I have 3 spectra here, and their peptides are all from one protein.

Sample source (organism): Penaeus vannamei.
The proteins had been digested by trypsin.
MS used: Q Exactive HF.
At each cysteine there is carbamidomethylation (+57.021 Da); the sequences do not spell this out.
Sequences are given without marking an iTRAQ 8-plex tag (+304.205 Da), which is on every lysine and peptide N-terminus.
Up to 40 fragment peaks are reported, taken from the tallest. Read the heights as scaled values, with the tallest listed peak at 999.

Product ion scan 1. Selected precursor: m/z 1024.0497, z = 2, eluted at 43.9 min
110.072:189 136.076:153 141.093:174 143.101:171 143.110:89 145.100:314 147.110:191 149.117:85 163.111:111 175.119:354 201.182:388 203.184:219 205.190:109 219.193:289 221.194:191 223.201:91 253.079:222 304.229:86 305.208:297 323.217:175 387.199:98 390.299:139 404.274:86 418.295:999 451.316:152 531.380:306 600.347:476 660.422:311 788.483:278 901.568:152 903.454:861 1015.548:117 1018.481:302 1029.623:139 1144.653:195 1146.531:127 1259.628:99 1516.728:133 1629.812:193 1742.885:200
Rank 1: LLEQLQN[+0.9840]SSEPVTQR (confident)
Assignments:
ion	m/z
y(1)	175.119
y(3)-NH3	387.199
a(1)	390.299
b(1)	418.295
b(2)	531.380
y(5)	600.347
b(3)	660.422
b(4)	788.483
b(5)	901.568
y(8)	903.454
p-NH3++	1015.548
y(9)	1018.481
b(6)	1029.623
b(7)	1144.653
y(10)	1146.531
y(11)	1259.628
y(13)	1516.728
y(14)	1629.812

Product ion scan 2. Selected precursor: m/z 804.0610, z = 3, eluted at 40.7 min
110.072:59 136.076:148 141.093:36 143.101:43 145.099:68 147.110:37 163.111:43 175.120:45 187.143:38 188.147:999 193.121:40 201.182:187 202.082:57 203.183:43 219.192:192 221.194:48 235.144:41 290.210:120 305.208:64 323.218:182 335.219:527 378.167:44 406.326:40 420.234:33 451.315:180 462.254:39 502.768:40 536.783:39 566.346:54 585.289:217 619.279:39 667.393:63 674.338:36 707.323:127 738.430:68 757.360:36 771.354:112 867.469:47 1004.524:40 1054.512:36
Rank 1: FRWEMN[+0.9840]EDQMATDK (fairly confident)
Assignments:
ion	m/z
y(1)	451.315
b(4)++	462.254
y(2)	566.346
b(6)++	585.289
y(3)	667.393
b(8)++	707.323
y(4)	738.430
b(9)++	771.354

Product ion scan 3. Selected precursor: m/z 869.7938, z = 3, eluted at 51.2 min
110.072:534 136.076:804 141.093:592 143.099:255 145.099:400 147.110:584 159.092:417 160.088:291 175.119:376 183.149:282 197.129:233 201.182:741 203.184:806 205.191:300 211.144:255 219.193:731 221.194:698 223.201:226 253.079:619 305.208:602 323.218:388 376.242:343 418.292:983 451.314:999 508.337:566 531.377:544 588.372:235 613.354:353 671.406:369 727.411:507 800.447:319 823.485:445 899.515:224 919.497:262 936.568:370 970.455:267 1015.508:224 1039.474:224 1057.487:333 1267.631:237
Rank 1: NMEQYSPLIEQAVEYGK (confident)
Assignments:
ion	m/z
imm. Y	136.076
y(1)	451.314
y(2)	508.337
y(3)	671.406
y(10)++	727.411
y(4)	800.447
y(5)	899.515
b(5)	970.455
b(6)-H2O	1039.474
b(6)	1057.487
b(8)	1267.631

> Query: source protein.
Transaldolase (C7M84_011274, A0A3R7M947).

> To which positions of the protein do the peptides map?
NMEQYSPLIEQAVEYGK (54-70), LLEQLQNSSEPVTQR (259-273), FRWEMNEDQMATDK (294-307).

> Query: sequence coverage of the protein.
14% (46 of 331 residues).